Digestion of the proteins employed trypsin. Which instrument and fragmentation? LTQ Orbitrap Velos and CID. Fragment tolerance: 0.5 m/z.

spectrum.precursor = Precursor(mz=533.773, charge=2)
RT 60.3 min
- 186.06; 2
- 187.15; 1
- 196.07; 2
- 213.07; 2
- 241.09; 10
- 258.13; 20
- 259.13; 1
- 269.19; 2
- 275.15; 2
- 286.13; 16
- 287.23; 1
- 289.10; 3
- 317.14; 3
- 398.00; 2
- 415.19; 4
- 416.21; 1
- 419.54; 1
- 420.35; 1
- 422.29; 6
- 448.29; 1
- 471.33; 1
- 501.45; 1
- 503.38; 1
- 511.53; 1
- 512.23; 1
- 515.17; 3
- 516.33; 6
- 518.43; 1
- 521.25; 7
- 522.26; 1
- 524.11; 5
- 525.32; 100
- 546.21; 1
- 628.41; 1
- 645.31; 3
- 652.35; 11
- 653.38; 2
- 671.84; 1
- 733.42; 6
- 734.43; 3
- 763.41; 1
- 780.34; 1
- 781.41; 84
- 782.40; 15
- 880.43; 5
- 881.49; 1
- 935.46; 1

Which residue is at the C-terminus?
K = lysine.

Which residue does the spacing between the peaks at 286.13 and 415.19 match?
The separation is 129.06, consistent with glutamate (E) at residue mass 129.04.

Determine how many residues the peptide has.
It contains 9 residues.

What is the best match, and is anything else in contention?
WVEMVFAGK (very high)

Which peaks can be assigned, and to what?
ion	m/z
y(7)	781.41
a(2) or y(3)-NH3	258.13
b(2)	286.13
y(7) isotope	782.40
y(6)	652.35
y(5)	521.25
y(4)	422.29
y(8)	880.43
b(3)	415.19
b(5)	645.31
y(2)-H2O	186.06
y(6) isotope	653.38
y(5) isotope	522.26
y(8) isotope	881.49
b(3) isotope	416.21